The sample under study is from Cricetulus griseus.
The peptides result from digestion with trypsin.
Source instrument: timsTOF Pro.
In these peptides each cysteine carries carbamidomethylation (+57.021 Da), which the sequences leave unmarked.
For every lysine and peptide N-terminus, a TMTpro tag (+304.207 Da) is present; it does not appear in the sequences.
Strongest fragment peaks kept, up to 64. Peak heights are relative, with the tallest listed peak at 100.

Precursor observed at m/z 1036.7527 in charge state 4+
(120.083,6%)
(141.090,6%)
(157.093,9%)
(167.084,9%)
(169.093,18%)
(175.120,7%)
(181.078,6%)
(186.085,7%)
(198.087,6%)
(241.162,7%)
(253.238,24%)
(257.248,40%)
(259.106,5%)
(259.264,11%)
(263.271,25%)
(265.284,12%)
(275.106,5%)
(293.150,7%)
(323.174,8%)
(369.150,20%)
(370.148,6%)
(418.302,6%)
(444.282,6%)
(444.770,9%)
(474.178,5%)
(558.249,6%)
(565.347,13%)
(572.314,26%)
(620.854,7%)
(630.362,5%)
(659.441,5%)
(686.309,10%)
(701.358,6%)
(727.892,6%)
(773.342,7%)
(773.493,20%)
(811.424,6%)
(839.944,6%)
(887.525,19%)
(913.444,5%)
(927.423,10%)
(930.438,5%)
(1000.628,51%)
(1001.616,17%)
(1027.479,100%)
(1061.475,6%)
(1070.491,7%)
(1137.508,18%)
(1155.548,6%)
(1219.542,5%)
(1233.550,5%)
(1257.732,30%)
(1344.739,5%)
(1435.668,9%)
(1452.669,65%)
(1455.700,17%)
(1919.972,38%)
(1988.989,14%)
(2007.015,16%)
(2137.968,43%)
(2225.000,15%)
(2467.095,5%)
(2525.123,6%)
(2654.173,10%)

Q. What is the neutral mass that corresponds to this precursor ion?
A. By the relation M = (m/z − 1.00728) × 4, M is 4142.982 Da.

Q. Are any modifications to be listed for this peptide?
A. No, none to report.

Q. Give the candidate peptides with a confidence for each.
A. LLQNNIQESEFGNQSPSTSGQQPAEQPDNEPSVNR
Estimated probability: 99%
Alternatives: none close

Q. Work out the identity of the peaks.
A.
immonium F	120.083
y1	175.120
b1	418.302
int. PSTSGQ	558.249
y5	572.314
b3	659.441
y6	701.358
b4	773.493
b5	887.525
y8	930.438
b6	1000.628
y9	1027.479
y10-H2O	1137.508
y10	1155.548
b8	1257.732
b9	1344.739
y13-NH3	1435.668
y13	1452.669
b14	1919.972
b15-H2O	1988.989
b15	2007.015
y20	2137.968
y21	2225.000
y23	2467.095
y25-NH3	2654.173